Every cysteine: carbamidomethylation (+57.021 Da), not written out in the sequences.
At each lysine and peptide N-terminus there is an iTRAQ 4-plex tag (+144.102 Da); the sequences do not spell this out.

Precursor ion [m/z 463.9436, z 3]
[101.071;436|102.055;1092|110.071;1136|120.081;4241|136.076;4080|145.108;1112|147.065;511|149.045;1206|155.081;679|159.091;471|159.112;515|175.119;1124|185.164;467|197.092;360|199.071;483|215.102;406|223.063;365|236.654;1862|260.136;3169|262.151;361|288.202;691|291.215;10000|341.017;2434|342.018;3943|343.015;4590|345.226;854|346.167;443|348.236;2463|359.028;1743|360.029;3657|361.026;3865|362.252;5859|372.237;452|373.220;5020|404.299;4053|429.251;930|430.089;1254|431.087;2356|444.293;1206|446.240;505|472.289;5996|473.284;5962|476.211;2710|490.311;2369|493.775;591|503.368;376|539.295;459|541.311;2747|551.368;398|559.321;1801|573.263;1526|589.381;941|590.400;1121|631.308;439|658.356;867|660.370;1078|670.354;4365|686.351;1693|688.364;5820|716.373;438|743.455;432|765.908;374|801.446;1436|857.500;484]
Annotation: 101.071 is imm. Q | 102.055 is imm. E | 145.108 is cleaved tag | 260.136 is b1 | 291.215 is y1 | 345.226 is a2 | 362.252 is y2 | 373.220 is b2 | 444.293 is a3 | 472.289 is b3 | 473.284 is y3-17 | 490.311 is y3 | 541.311 is b4-18 | 559.321 is b4 | 589.381 is y4 | 660.370 is a5 | 670.354 is b5-18 | 688.364 is b5 | 801.446 is b6
Assignment: DIVSELVQAK
Probability correct: 99%
Next best: nothing close
Chemical formula: C56[13C]6H108N14[15N]2O19
Mass error: -2.1 ppm
Matched intensity: 49%
Measured neutral mass: 1388.809 Da
Residues whose order the peaks leave open: none

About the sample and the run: The sample was taken from Mus musculus. Recorded for this sample: material: sperm; itraq mix: Cmtm4 knockout and wild type. The digestion used trypsin. The experiment used Q Exactive as its mass spectrometer.